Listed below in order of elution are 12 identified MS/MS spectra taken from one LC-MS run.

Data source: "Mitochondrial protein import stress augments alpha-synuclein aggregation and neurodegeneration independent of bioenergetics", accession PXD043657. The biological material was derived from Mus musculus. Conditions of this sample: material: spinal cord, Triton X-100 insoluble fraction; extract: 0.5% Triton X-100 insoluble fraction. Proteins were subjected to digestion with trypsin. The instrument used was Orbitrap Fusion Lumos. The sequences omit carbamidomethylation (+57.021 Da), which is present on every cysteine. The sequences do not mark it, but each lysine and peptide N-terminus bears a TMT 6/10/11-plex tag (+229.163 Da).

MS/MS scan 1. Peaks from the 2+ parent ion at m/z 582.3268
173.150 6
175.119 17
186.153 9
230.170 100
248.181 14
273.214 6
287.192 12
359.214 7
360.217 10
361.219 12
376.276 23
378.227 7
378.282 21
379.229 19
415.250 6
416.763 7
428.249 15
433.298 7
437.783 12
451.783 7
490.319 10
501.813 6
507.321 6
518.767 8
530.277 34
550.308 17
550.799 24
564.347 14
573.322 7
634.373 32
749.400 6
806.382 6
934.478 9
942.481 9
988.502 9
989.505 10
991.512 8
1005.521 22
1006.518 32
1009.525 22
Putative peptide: GQDGSGGK, probability 0.99
PTMs: only the fixed ones; Calculated monoisotopic mass: 1162.6348 Da; Precursor error: +3.7 ppm; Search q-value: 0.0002
Peaks accounted for:
173.150 6 ?
175.119 17 ?
186.153 9 ?
230.170 100 whole tag
248.181 14 ?
273.214 6 ?
287.192 12 b1
359.214 7 ?
360.217 10 ?
361.219 12 ?
376.276 23 y1
378.227 7 ?
378.282 21 ?
379.229 19 ?
415.250 6 b2
416.763 7 ?
428.249 15 ?
433.298 7 y2
437.783 12 ?
451.783 7 ?
490.319 10 y3
501.813 6 ?
507.321 6 ?
518.767 8 ?
530.277 34 b3
550.308 17 ?
550.799 24 ?
564.347 14 ?
573.322 7 parent-H2O++
634.373 32 y5
749.400 6 y6
806.382 6 ?
934.478 9 ?
942.481 9 ?
988.502 9 ?
989.505 10 ?
991.512 8 ?
1005.521 22 ?
1006.518 32 ?
1009.525 22 ?

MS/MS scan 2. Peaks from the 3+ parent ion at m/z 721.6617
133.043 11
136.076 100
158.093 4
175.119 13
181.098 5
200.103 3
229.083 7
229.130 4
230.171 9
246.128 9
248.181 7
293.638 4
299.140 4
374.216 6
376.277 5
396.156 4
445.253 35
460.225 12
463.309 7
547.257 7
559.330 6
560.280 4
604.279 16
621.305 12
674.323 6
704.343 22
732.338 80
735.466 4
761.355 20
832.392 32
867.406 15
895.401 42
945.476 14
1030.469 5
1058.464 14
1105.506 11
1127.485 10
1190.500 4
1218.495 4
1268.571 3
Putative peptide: DDSGQYYCIASNDAGAAR, probability 0.99
PTMs: only the fixed ones; Calculated monoisotopic mass: 2161.9538 Da; Precursor error: +4.4 ppm; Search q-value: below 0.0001
Peaks accounted for:
133.043 11 imm C(cam)
136.076 100 imm Y
158.093 4 y1-NH3
175.119 13 y1
181.098 5 ?
200.103 3 AGA internal
229.083 7 ?
229.130 4 y2-NH3
230.171 9 whole tag
246.128 9 ?
248.181 7 ?
293.638 4 ?
299.140 4 ?
374.216 6 y4
376.277 5 ?
396.156 4 ?
445.253 35 y5
460.225 12 b2
463.309 7 ?
547.257 7 b3
559.330 6 ?
560.280 4 y6
604.279 16 b4
621.305 12 ?
674.323 6 y7
704.343 22 a5
732.338 80 b5
735.466 4 ?
761.355 20 y8
832.392 32 y9
867.406 15 a6
895.401 42 b6
945.476 14 y10
1030.469 5 a7
1058.464 14 b7
1105.506 11 y11
1127.485 10 ?
1190.500 4 a8
1218.495 4 b8
1268.571 3 y12

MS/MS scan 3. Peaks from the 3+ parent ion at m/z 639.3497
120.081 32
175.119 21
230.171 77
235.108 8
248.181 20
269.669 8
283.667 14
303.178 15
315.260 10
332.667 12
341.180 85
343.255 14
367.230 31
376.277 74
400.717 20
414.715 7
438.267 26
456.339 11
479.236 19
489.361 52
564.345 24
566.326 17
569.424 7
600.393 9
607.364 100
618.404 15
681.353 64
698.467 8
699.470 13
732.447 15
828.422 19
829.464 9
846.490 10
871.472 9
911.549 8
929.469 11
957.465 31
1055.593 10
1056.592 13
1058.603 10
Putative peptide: HAQDFELNNELK, probability 0.99
PTMs: only the fixed ones; Calculated monoisotopic mass: 1915.0205 Da; Precursor error: +3.5 ppm; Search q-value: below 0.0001
Peaks accounted for:
120.081 32 imm F
175.119 21 ?
230.171 77 whole tag
235.108 8 ?
248.181 20 ?
269.669 8 ?
283.667 14 b3++
303.178 15 ?
315.260 10 ?
332.667 12 b4-NH3++
341.180 85 b4++
343.255 14 ?
367.230 31 b1
376.277 74 y1
400.717 20 ?
414.715 7 b5++
438.267 26 b2
456.339 11 ?
479.236 19 b6++
489.361 52 y2
564.345 24 ?
566.326 17 b3
569.424 7 ?
600.393 9 y3-H2O
607.364 100 ?
618.404 15 y3
681.353 64 b4
698.467 8 ?
699.470 13 ?
732.447 15 y4
828.422 19 b5
829.464 9 y5-NH3
846.490 10 y5
871.472 9 ?
911.549 8 ?
929.469 11 a6
957.465 31 b6
1055.593 10 ?
1056.592 13 ?
1058.603 10 ?

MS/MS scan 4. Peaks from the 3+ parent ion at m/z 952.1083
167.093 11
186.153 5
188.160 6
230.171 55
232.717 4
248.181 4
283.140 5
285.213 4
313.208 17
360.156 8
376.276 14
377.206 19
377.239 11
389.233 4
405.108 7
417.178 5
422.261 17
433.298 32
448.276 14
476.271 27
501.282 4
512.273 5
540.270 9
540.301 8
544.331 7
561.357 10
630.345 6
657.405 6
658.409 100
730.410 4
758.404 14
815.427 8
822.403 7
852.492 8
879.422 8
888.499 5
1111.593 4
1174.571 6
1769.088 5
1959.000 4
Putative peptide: M[Oxidation]YPGQGPFDTCEDCVGHPQGK, probability 0.99
PTMs: oxidation on M1; Calculated monoisotopic mass: 2853.2926 Da; Precursor error: +3.7 ppm; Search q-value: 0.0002
Peaks accounted for:
167.093 11 ?
186.153 5 ?
188.160 6 ?
230.171 55 whole tag
232.717 4 ?
248.181 4 ?
283.140 5 PGQ internal
285.213 4 ?
313.208 17 ?
360.156 8 PFD internal
376.276 14 y1
377.206 19 b1
377.239 11 ?
389.233 4 ?
405.108 7 CED internal
417.178 5 GPFD internal
422.261 17 ?
433.298 32 y2
448.276 14 ?
476.271 27 b2-CH4SO
501.282 4 ?
512.273 5 a2
540.270 9 b2
540.301 8 ?
544.331 7 y3-NH3
561.357 10 y3
630.345 6 b4-CH4SO
657.405 6 ?
658.409 100 y4
730.410 4 ?
758.404 14 b5-CH4SO
815.427 8 b6-CH4SO
822.403 7 b5
852.492 8 y6
879.422 8 b6
888.499 5 ?
1111.593 4 y8
1174.571 6 b9-CH4SO
1769.088 5 ?
1959.000 4 ?

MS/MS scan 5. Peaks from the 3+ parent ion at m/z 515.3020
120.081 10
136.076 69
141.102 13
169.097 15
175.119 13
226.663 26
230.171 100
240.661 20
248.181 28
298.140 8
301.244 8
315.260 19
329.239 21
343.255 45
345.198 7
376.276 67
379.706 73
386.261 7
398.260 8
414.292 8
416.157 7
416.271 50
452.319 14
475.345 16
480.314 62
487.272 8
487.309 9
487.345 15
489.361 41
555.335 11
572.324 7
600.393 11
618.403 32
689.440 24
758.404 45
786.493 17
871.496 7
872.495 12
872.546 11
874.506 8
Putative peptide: LHYDPAELK, probability 0.99
PTMs: only the fixed ones; Calculated monoisotopic mass: 1542.8812 Da; Precursor error: +1.9 ppm; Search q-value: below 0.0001
Peaks accounted for:
120.081 10 ?
136.076 69 imm Y
141.102 13 PA-CO internal
169.097 15 PA internal
175.119 13 ?
226.663 26 ?
230.171 100 whole tag
240.661 20 b2++
248.181 28 ?
298.140 8 PAE internal
301.244 8 ?
315.260 19 a1
329.239 21 ?
343.255 45 b1
345.198 7 ?
376.276 67 y1
379.706 73 b4++
386.261 7 ?
398.260 8 ?
414.292 8 ?
416.157 7 HYD internal
416.271 50 ?
452.319 14 a2
475.345 16 ?
480.314 62 b2
487.272 8 ?
487.309 9 ?
487.345 15 ?
489.361 41 y2
555.335 11 ?
572.324 7 ?
600.393 11 y3-H2O
618.403 32 y3
689.440 24 y4
758.404 45 b4
786.493 17 y5
871.496 7 ?
872.495 12 ?
872.546 11 ?
874.506 8 ?

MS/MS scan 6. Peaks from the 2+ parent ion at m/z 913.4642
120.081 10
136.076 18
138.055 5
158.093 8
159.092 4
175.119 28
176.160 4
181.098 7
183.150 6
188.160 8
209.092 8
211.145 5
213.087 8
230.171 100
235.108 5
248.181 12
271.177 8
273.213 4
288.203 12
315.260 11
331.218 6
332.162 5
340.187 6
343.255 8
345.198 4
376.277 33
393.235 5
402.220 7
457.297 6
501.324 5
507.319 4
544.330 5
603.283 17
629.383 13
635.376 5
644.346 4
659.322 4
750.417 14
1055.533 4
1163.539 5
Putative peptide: LNSGGSSEDSFVEIR, probability 0.99
PTMs: only the fixed ones; Calculated monoisotopic mass: 1824.9057 Da; Precursor error: +4.5 ppm; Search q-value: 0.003
Peaks accounted for:
120.081 10 imm F
136.076 18 ?
138.055 5 ?
158.093 8 y1-NH3
159.092 4 ?
175.119 28 y1
176.160 4 ?
181.098 7 ?
183.150 6 ?
188.160 8 ?
209.092 8 ?
211.145 5 ?
213.087 8 ?
230.171 100 whole tag
235.108 5 ?
248.181 12 ?
271.177 8 y2-NH3
273.213 4 ?
288.203 12 y2
315.260 11 a1
331.218 6 ?
332.162 5 ?
340.187 6 ?
343.255 8 b1
345.198 4 ?
376.277 33 ?
393.235 5 ?
402.220 7 ?
457.297 6 b2
501.324 5 ?
507.319 4 ?
544.330 5 b3
603.283 17 ?
629.383 13 ?
635.376 5 ?
644.346 4 ?
659.322 4 ?
750.417 14 y6
1055.533 4 ?
1163.539 5 b10

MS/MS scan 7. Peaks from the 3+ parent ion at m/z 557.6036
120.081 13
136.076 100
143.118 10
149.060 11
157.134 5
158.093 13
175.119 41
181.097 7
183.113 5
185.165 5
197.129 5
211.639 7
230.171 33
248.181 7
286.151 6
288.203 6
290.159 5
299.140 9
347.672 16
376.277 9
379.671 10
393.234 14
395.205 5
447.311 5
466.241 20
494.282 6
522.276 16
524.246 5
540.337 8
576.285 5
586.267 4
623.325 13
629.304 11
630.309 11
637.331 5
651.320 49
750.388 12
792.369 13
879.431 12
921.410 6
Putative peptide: YEEVEYYYQR, probability 0.99
PTMs: only the fixed ones; Calculated monoisotopic mass: 1669.7827 Da; Precursor error: +3.8 ppm; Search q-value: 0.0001
Peaks accounted for:
120.081 13 ?
136.076 100 imm Y
143.118 10 ?
149.060 11 ?
157.134 5 ?
158.093 13 y1-NH3
175.119 41 y1
181.097 7 ?
183.113 5 ?
185.165 5 ?
197.129 5 ?
211.639 7 ?
230.171 33 whole tag
248.181 7 ?
286.151 6 y2-NH3
288.203 6 ?
290.159 5 ?
299.140 9 ?
347.672 16 ?
376.277 9 ?
379.671 10 ?
393.234 14 b1
395.205 5 ?
447.311 5 ?
466.241 20 y3
494.282 6 a2
522.276 16 b2
524.246 5 ?
540.337 8 ?
576.285 5 ?
586.267 4 ?
623.325 13 a3
629.304 11 y4
630.309 11 ?
637.331 5 ?
651.320 49 b3
750.388 12 b4
792.369 13 y5
879.431 12 b5
921.410 6 y6

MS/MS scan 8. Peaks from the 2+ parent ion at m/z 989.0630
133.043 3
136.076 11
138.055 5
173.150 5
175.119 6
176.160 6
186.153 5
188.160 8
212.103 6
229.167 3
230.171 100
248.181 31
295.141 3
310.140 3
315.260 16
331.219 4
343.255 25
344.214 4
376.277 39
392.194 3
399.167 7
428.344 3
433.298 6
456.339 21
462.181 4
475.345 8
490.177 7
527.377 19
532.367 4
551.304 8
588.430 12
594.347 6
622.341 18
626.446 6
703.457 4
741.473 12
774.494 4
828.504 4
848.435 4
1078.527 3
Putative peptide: ILAVDSSCQADLVK, probability 0.99
PTMs: only the fixed ones; Calculated monoisotopic mass: 1976.1018 Da; Precursor error: +4.9 ppm; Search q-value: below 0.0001
Peaks accounted for:
133.043 3 imm C(cam)
136.076 11 ?
138.055 5 ?
173.150 5 ?
175.119 6 ?
176.160 6 ?
186.153 5 ?
188.160 8 ?
212.103 6 ?
229.167 3 ?
230.171 100 whole tag
248.181 31 ?
295.141 3 ?
310.140 3 ?
315.260 16 a1
331.219 4 ?
343.255 25 b1
344.214 4 ?
376.277 39 y1
392.194 3 ?
399.167 7 ?
428.344 3 a2
433.298 6 ?
456.339 21 b2
462.181 4 ?
475.345 8 y2
490.177 7 ?
527.377 19 b3
532.367 4 ?
551.304 8 ?
588.430 12 y3
594.347 6 ?
622.341 18 ?
626.446 6 b4
703.457 4 y4
741.473 12 b5
774.494 4 y5
828.504 4 b6
848.435 4 ?
1078.527 3 ?

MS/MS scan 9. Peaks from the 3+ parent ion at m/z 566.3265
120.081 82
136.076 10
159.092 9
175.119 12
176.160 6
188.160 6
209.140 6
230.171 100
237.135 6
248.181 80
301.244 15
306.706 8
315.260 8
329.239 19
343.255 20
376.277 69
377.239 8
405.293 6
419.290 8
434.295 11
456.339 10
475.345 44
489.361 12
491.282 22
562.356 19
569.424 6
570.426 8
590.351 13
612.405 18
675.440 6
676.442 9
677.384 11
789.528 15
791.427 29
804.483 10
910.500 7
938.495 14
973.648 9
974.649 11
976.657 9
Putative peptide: FNVSNFFHVK, probability 0.99
PTMs: only the fixed ones; Calculated monoisotopic mass: 1695.9503 Da; Precursor error: +4.4 ppm; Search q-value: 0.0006
Peaks accounted for:
120.081 82 imm F
136.076 10 ?
159.092 9 ?
175.119 12 ?
176.160 6 ?
188.160 6 ?
209.140 6 HV-CO internal
230.171 100 whole tag
237.135 6 HV internal
248.181 80 ?
301.244 15 ?
306.706 8 y3++
315.260 8 ?
329.239 19 ?
343.255 20 ?
376.277 69 y1
377.239 8 b1
405.293 6 ?
419.290 8 ?
434.295 11 ?
456.339 10 ?
475.345 44 y2
489.361 12 ?
491.282 22 b2
562.356 19 a3
569.424 6 ?
570.426 8 ?
590.351 13 b3
612.405 18 y3
675.440 6 ?
676.442 9 ?
677.384 11 b4
789.528 15 ?
791.427 29 b5
804.483 10 ?
910.500 7 a6
938.495 14 b6
973.648 9 ?
974.649 11 ?
976.657 9 ?

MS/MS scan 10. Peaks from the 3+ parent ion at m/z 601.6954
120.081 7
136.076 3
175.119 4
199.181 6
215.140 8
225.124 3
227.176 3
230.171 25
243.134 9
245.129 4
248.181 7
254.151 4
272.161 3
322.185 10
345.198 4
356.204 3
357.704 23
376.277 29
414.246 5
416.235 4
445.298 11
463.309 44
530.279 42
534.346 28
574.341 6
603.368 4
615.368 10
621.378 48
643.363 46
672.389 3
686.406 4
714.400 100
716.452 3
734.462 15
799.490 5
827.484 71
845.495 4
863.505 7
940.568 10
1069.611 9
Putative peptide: DANIALLELSASK, probability 0.99
PTMs: only the fixed ones; Calculated monoisotopic mass: 1802.0555 Da; Precursor error: +4.9 ppm; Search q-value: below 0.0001
Peaks accounted for:
120.081 7 ?
136.076 3 ?
175.119 4 ?
199.181 6 LL-CO internal
215.140 8 LE-CO internal
225.124 3 LE-H2O internal
227.176 3 LL internal
230.171 25 whole tag
243.134 9 LE internal
245.129 4 ?
248.181 7 ?
254.151 4 LSA-H2O internal
272.161 3 LSA internal
322.185 10 ?
345.198 4 b1
356.204 3 ?
357.704 23 ?
376.277 29 y1
414.246 5 ?
416.235 4 b2
445.298 11 y2-H2O
463.309 44 y2
530.279 42 b3
534.346 28 y3
574.341 6 ?
603.368 4 y4-H2O
615.368 10 a4
621.378 48 y4
643.363 46 b4
672.389 3 ?
686.406 4 a5
714.400 100 b5
716.452 3 y5-H2O
734.462 15 y5
799.490 5 a6
827.484 71 b6
845.495 4 y6-H2O
863.505 7 y6
940.568 10 b7
1069.611 9 b8

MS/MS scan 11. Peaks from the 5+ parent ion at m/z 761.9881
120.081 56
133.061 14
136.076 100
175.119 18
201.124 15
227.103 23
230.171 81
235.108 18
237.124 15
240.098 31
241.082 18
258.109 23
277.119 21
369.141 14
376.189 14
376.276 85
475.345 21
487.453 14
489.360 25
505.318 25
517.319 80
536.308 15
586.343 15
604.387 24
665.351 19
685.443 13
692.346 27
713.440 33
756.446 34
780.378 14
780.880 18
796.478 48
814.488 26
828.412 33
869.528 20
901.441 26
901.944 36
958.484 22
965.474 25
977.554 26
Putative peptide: LSSPVTYIDQTDDNIIIETLNHEHYECK, probability 0.90
PTMs: only the fixed ones; Calculated monoisotopic mass: 3804.8922 Da; Precursor error: +3.1 ppm; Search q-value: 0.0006
Peaks accounted for:
120.081 56 ?
133.061 14 ?
136.076 100 imm Y
175.119 18 ?
201.124 15 VT internal
227.103 23 ?
230.171 81 whole tag
235.108 18 ?
237.124 15 ?
240.098 31 ?
241.082 18 ?
258.109 23 ?
277.119 21 ?
369.141 14 ?
376.189 14 ?
376.276 85 y1
475.345 21 ?
487.453 14 ?
489.360 25 ?
505.318 25 ?
517.319 80 b3
536.308 15 y2
586.343 15 ?
604.387 24 ?
665.351 19 y3
685.443 13 a5
692.346 27 ?
713.440 33 b5
756.446 34 ?
780.378 14 y10++
780.880 18 y10++ iso1
796.478 48 b6-H2O
814.488 26 b6
828.412 33 y4
869.528 20 ?
901.441 26 y12++
901.944 36 y12++ iso1
958.484 22 ?
965.474 25 y5
977.554 26 b7

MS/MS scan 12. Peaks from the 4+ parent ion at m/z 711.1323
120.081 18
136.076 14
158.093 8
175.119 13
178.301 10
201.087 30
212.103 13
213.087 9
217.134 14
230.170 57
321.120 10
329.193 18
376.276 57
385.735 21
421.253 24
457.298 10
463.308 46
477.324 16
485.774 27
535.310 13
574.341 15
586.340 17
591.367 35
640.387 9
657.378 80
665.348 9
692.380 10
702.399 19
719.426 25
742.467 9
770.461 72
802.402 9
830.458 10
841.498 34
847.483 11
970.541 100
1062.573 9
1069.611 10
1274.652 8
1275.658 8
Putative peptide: VQEAIAEVAAELNPDGSAQQQSK, probability 0.99
PTMs: only the fixed ones; Calculated monoisotopic mass: 2840.4922 Da; Precursor error: +2.8 ppm; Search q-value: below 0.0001
Peaks accounted for:
120.081 18 ?
136.076 14 ?
158.093 8 ?
175.119 13 ?
178.301 10 ?
201.087 30 EA internal
212.103 13 NP internal
213.087 9 PD internal
217.134 14 ?
230.170 57 whole tag
321.120 10 ?
329.193 18 ?
376.276 57 y1
385.735 21 ?
421.253 24 ?
457.298 10 b2
463.308 46 y2
477.324 16 ?
485.774 27 ?
535.310 13 ?
574.341 15 y3-NH3
586.340 17 b3
591.367 35 y3
640.387 9 ?
657.378 80 b4
665.348 9 ?
692.380 10 ?
702.399 19 y4-NH3
719.426 25 y4
742.467 9 a5
770.461 72 b5
802.402 9 ?
830.458 10 y5-NH3
841.498 34 b6
847.483 11 y5
970.541 100 b7
1062.573 9 y8
1069.611 10 b8
1274.652 8 y10
1275.658 8 y10 iso1